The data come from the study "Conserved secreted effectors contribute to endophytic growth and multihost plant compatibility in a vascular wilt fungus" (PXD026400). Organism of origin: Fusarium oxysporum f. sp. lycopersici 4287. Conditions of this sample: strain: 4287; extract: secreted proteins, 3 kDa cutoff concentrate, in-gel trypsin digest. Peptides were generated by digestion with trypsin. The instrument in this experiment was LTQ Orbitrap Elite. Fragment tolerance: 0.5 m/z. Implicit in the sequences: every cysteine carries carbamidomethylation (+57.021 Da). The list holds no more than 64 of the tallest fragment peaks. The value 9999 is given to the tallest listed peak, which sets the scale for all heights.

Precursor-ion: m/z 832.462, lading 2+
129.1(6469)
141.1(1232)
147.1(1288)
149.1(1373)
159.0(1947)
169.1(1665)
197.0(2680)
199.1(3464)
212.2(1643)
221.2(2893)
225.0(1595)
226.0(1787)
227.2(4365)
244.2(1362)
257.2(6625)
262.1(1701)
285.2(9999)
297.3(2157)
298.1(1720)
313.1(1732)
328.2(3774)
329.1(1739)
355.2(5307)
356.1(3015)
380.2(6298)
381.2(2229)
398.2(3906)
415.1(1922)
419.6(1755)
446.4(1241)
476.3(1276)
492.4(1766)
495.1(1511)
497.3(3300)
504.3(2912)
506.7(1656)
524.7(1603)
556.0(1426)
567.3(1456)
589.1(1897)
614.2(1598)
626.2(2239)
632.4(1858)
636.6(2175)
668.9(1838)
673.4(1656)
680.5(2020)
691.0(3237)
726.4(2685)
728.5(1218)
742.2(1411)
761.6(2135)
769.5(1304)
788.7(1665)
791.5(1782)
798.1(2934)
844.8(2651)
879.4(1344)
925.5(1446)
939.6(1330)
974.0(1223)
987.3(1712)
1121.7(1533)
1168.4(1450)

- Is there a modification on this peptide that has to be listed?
  The answer is no.

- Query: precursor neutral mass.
  The expression (m/z − 1.00728) × 2 evaluates to 1662.909 Da.

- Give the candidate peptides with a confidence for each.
  HFIVIEQAHLTIDK (firm, 99%)

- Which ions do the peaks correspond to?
  129.1 = y1-H2O+, 147.1 = y1+, 244.2 = y2-H2O+, 257.2 = a2+, 262.1 = y2+, 285.2 = b2+, 380.2 = b3-H2O+, 381.2 = b3-H2O+ M+1, 398.2 = b3+, 476.3 = y4+, 497.3 = b4+, 726.4 = y6+, 925.5 = y8+